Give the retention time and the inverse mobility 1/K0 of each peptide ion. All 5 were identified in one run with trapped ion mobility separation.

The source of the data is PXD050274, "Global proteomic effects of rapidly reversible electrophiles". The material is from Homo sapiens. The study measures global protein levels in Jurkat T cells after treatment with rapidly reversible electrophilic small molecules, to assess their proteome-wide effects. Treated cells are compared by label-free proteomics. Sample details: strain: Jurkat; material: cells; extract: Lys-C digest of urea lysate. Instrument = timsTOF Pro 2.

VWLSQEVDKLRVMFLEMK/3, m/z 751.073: 49.4 min, 1/K0 1.002
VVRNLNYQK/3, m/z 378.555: 16.3 min, 1/K0 0.709
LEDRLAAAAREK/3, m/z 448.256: 18.2 min, 1/K0 0.788
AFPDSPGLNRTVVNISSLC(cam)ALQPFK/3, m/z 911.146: 44.4 min, 1/K0 1.121
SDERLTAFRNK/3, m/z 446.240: 18.6 min, 1/K0 0.766